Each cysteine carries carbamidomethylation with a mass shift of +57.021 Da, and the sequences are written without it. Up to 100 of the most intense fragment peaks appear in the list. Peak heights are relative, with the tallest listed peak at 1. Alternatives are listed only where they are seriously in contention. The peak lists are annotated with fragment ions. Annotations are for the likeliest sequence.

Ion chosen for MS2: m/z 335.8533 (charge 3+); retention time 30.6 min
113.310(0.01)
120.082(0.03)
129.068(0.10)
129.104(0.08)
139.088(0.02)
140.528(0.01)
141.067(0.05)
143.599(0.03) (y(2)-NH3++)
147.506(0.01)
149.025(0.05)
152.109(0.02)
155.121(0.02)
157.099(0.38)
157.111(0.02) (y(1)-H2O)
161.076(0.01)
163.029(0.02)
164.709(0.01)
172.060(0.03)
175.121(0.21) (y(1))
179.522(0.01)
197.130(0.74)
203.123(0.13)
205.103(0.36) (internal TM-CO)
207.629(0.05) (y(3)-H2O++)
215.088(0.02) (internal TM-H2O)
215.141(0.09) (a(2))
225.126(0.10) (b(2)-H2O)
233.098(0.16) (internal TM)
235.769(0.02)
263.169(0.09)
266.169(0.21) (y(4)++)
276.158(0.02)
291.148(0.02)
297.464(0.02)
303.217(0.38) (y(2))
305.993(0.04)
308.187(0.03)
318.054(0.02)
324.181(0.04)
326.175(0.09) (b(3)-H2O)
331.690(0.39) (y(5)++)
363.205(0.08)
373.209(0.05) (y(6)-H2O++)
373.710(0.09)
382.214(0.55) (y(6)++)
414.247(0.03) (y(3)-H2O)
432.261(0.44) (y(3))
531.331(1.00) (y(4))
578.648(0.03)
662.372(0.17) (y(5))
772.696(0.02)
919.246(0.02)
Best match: ELTMVEKR
Conf.: fair, 70%
Other possibilities: Q(+0.98)LTMVEKR (speculative, 20%)
Precursor neutral mass: 1004.538 Da

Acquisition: The biological source of the sample is Homo sapiens. Proteolysis: trypsin. The fragments were produced by HCD.